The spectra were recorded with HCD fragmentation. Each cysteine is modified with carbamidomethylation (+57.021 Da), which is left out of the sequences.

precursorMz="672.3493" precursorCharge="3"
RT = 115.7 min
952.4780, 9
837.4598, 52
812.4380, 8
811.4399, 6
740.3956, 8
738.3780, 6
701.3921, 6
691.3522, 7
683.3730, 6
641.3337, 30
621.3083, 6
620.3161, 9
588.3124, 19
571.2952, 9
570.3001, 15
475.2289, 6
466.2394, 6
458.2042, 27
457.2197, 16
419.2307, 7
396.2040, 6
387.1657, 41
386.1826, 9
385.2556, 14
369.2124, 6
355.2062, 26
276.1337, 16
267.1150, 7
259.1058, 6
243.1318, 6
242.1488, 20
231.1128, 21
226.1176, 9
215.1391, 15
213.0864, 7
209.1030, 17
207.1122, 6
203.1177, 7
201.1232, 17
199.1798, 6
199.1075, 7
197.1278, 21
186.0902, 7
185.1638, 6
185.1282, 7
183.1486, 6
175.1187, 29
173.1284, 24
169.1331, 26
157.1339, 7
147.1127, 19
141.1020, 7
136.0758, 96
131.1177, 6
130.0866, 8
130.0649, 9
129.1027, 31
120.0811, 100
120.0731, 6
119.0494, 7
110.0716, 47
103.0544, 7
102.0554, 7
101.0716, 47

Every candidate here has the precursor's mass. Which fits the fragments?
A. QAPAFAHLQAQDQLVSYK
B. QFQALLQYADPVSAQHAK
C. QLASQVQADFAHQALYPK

B, which is QFQALLQYADPVSAQHAK. Per candidate, the matched b and y ions number 3 for A, 11 for B and 2 for C.

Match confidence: 99%
Identified fragments: 101.0716 a1, 110.0716 imm(H), 120.0811 imm(F), 129.1027 y1-H2O, 130.0866 y1-NH3, 136.0758 imm(Y), 147.1127 y1, 157.1339 internal-AL-CO, 169.1331 internal-PV-CO, 185.1282 internal-AL, 197.1278 internal-PV, 201.1232 y2-NH3, 209.1030 internal-HA, 213.0864 internal-DP, 242.1488 internal-LQ, 259.1058 b2-NH3, 276.1337 b2, 355.2062 y3, 386.1826 b3-H2O, 387.1657 b3-NH3, 419.2307 y8++, 457.2197 b4-H2O, 458.2042 b4-NH3, 466.2394 y4-NH3, 475.2289 b4, 570.3001 b5-H2O, 571.2952 b5-NH3, 588.3124 b5, 620.3161 internal-PVSAQH, 641.3337 y6, 701.3921 b6, 740.3956 y7, 811.4399 b7-H2O, 812.4380 b7-NH3, 837.4598 y8, 952.4780 y9